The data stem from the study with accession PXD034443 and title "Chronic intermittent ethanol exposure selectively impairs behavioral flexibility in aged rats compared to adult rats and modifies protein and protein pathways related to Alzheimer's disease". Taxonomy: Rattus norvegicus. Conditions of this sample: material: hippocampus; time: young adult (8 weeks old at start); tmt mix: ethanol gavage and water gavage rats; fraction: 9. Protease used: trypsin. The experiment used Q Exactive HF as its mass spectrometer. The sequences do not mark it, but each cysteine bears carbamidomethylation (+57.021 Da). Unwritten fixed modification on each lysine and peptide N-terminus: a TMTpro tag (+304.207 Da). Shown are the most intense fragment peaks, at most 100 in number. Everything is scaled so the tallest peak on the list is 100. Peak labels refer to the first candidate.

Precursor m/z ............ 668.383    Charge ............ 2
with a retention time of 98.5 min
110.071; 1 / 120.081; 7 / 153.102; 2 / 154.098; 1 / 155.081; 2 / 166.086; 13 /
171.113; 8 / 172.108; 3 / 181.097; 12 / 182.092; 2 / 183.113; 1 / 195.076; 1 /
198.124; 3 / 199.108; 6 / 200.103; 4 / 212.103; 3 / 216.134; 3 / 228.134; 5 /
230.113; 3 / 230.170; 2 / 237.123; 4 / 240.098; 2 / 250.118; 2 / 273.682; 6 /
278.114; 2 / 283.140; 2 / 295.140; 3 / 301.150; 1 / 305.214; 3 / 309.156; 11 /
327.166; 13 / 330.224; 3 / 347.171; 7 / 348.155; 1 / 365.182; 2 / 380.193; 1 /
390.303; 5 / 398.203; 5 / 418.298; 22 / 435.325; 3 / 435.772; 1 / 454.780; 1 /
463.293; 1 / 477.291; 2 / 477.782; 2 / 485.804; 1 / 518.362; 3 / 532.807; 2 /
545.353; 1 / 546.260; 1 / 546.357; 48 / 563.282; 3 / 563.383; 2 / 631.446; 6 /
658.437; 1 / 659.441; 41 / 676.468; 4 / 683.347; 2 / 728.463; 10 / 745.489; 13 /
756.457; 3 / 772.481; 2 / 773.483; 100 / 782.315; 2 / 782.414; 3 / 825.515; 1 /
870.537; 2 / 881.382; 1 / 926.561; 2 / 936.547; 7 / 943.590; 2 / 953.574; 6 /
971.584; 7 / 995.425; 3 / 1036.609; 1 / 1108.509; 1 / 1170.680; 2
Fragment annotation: 166.09 -> y1 +F; 237.12 -> y2 +A; 365.18 -> y3 +Q; 563.28 -> y5 +PT; 418.30 -> b1 +L; 546.36 -> b2 +Q; 659.44 -> b3 +L; 773.48 -> b4 +N; 870.54 -> b5 +P; 971.58 -> b6 +T; 1170.68 -> b8 +QA; 347.17 -> y3-H2O; 348.16 -> y3-NH3; 546.26 -> y5-NH3; 756.46 -> b4-NH3; 953.57 -> b6-H2O; 390.30 -> a1; 518.36 -> a2; 631.45 -> a3; 745.49 -> a4; 943.59 -> a6; 171.11 -> internal PT-CO; 172.11 -> internal QA-CO; 181.10 -> internal PT-H2O; 199.11 -> internal PT; 200.10 -> internal QA; 212.10 -> internal NP; 228.13 -> internal LN; 230.11 -> internal TQ; 283.14 -> internal TQA-H2O; 301.15 -> internal TQA; 309.16 -> internal PTQ-H2O; 327.17 -> internal PTQ; 398.20 -> internal PTQA; 120.08 -> imm. F; 305.21 -> whole tag
Top candidate: LQLNPTQAF
Chance of being right: 99%
Mods: only the fixed ones
Calculated monoisotopic mass: 1334.7519 Da
Matched intensity: 80%
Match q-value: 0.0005
Source protein: Microtubule-associated protein 1 light chain 3 alpha (Map1lc3a, Q6XVN8)
Residues: 71-79
Taxon: Rattus norvegicus
Precursor neutral mass: 1334.751 Da